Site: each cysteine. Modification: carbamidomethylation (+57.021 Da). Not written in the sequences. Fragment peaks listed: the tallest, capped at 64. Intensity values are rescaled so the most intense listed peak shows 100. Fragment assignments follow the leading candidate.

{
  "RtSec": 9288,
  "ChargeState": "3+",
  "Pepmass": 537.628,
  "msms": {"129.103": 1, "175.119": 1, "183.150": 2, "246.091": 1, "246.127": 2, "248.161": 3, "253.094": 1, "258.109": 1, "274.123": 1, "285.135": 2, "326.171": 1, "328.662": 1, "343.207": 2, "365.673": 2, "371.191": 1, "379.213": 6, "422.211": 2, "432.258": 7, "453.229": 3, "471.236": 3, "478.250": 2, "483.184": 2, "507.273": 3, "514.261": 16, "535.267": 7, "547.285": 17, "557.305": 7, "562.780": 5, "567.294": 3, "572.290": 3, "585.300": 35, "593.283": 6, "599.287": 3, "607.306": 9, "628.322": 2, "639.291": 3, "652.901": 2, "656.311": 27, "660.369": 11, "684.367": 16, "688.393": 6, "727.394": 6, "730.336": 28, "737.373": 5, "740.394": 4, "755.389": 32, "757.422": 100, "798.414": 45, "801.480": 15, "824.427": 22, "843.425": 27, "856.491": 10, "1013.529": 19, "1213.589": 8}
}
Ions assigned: {"y1 +R": 175.12, "y4 +SLG": 432.26, "y5 +D": 547.29, "y6 +L": 660.37, "y7 +P": 757.42, "y7^2": 379.21, "y8 +V": 856.49, "b2 +HF": 285.14, "b4 +SV": 471.24, "b6 +QG": 656.31, "b6^2": 328.66, "b7 +V": 755.39, "y7-NH3": 740.39, "b4-H2O": 453.23, "b6-NH3": 639.29, "b7-H2O": 737.37, "a6": 628.32, "a7": 727.39, "internal PLD": 326.17}
Match: HFSVQGVVPLDSLGR - high
Modifications: none
Monoisotopic mass: 1609.8576 Da
Matched intensity: 44%
Stretches of unproven order: H1-F2, S3-V4, Q5-G6, S12-G14

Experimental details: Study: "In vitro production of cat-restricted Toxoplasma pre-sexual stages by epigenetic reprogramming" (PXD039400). The study's record names Homo sapiens and Toxoplasma gondii RH. Experimental condition: strain: RH AP2XII-1 mAID / AP2XI-2 mAID; material: infected human foreskin fibroblast cells; genotype: AP2XII-1 and AP2XI-2 conditional double knockdown (auxin-inducible degron); treatment: indole-3-acetic acid (AP2 depletion); time: 48 h; medium: DMEM with 10% fetal bovine serum. Digestion was done with trypsin. MS/MS acquired on Q Exactive HF.